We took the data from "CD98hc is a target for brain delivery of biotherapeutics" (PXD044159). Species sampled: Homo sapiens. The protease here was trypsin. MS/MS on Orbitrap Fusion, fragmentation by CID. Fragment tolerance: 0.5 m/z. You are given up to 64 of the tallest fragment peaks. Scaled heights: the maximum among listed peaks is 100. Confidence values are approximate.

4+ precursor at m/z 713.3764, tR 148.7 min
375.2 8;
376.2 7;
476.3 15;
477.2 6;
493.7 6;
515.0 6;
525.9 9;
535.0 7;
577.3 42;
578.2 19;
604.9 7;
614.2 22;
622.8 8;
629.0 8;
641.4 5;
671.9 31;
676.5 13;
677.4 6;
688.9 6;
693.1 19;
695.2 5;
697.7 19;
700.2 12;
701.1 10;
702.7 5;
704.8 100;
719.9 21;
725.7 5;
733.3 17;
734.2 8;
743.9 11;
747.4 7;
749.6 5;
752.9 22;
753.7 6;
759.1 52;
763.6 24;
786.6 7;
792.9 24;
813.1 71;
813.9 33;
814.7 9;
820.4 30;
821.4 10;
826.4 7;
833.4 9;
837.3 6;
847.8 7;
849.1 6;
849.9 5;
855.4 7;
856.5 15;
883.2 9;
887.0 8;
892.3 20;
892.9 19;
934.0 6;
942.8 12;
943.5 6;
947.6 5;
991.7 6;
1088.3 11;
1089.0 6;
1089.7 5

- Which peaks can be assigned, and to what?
  - 375.2: y(3)
- 476.3: y(4)
- 477.2: y(4)+i
- 525.9: y(15)^3 or y(10)-H2O^2
- 577.3: y(5)
- 578.2: y(5)+i
- 614.2: y(12)^2
- 676.5: y(6)
- 677.4: y(6)+i
- 719.9: y(14)^2
- 733.3: y(7)
- 734.2: y(7)+i
- 763.6: b(12)^2
- 813.1: b(13)^2
- 820.4: y(8)
- 821.4: y(8)+i
- 856.5: b(14)^2
- 883.2: b(15)-H2O^2
- 892.3: b(15)^2
- 892.9: y(17)-H2O^2
- 942.8: b(16)^2
- 1088.3: b(19)^2

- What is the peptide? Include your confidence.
  (+229.16)-LATPTYGDLNHLVSATM(+15.99)SGVTTSLR
Posterior probability: 99%

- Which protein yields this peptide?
  Tubulin beta-3 chain (TUBB3, Q13509), residues 217 to 241.